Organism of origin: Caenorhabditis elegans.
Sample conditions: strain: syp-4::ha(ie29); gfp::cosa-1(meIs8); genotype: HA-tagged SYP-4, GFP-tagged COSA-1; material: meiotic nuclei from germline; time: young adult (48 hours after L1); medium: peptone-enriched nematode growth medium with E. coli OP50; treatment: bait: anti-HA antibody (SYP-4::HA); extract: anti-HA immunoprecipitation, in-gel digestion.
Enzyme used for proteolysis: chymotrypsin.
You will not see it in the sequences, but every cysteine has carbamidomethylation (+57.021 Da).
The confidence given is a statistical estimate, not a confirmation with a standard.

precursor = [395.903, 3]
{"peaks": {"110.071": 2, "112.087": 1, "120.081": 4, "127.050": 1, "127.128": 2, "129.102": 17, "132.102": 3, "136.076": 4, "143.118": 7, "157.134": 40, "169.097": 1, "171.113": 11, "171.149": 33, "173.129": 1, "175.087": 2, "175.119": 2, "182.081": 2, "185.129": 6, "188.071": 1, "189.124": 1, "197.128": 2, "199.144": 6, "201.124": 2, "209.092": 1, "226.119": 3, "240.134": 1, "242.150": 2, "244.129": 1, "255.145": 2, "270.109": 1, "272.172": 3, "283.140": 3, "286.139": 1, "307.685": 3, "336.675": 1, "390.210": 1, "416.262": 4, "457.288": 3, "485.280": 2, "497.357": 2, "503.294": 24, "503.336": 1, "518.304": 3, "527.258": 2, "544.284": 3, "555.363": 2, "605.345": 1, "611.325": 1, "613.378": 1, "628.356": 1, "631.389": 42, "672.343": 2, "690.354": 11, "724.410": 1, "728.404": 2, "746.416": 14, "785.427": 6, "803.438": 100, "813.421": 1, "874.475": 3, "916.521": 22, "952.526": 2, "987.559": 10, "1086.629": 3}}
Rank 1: VVAIGDKSRAGL
Estimated probability: 0.99
Could also be: none
Molecular formula: C51H92N16O16
Calculated monoisotopic mass: 1184.6877 Da
Share of listed intensity explained: 76%
Cleavages seen: 10 of 11
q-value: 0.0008
Protein: F-ATPase gamma subunit (CELE_Y69A2AR.18, Q95XJ0)
Location: 132-143
Protein's organism: Caenorhabditis elegans
Cleavage: one end was not made by the enzyme
Order not shown by the fragments: R9-A10
Annotation:
803.438 → y8
631.389 → y6
157.134 → internal AI-CO
171.149 → a2
503.294 → y5
916.521 → y9
746.416 → y7
171.113 → y2-H2O
987.559 → y10
185.129 → internal AI
199.144 → b2
785.427 → y8-H2O
416.262 → y4
307.685 → y6-NH3++
132.102 → y1
1086.629 → y11
242.150 → y3-H2O
485.280 → y5-H2O
728.404 → y7-H2O
189.124 → y2
244.129 → internal DK
112.087 → immonium R-NH3
613.378 → y6-H2O
286.139 → internal IGD